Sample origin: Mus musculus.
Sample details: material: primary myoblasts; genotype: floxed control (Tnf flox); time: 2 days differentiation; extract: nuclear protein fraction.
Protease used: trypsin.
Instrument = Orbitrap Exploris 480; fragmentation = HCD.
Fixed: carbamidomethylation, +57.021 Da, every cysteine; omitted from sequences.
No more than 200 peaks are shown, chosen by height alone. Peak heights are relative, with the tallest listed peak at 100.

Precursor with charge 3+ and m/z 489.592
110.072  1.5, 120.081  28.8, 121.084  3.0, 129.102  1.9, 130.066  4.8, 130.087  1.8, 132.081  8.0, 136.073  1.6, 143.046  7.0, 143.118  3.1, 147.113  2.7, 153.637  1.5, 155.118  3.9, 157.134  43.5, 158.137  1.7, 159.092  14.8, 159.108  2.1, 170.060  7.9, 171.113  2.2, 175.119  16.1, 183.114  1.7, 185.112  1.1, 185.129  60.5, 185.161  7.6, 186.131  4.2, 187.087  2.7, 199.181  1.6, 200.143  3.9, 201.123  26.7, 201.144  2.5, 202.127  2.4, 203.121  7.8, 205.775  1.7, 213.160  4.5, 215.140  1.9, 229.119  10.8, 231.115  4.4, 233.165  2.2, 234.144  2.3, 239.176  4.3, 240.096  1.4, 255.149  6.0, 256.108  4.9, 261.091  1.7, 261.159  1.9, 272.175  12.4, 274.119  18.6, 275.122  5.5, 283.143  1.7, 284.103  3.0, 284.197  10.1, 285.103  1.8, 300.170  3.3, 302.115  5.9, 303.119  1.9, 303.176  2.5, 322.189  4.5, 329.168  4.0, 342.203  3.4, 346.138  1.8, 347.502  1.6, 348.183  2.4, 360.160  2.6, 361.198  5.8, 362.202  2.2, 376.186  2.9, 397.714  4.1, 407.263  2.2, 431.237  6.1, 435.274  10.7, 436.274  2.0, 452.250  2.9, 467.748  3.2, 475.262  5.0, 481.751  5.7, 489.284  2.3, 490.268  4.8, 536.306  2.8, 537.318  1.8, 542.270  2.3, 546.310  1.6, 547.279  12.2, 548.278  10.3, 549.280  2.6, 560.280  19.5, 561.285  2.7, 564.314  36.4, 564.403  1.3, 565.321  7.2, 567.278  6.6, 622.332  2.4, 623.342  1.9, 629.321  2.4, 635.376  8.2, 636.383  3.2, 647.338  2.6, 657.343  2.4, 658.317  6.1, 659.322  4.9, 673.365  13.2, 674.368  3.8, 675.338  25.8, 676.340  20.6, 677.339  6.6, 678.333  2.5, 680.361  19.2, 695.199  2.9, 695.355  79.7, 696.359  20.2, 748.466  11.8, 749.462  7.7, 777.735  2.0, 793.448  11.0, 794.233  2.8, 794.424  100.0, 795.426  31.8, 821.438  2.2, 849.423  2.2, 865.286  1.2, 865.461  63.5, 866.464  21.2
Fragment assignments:
m/z 175.119: y1 +R
m/z 303.176: y2 +Q
m/z 431.237: y3 +Q
m/z 560.280: y4 +E
m/z 673.365: y5 +L
m/z 213.160: b2 +LV
m/z 342.203: b3 +E
m/z 647.338: b6 +FSA
m/z 542.270: y4-H2O
m/z 376.186: int. VEF
m/z 120.081: imm. F
m/z 121.084: imm. F M+1
m/z 561.285: y4 M+1
m/z 674.368: y5 M+1
Best hit: LVEFSAFLEQQR
Estimated probability: 99%
Elemental formula: C67H103N17O20
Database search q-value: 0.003
Protein: Transcriptional enhancer factor TEF-1 (Tead1, P30051)
Position in protein: 218-229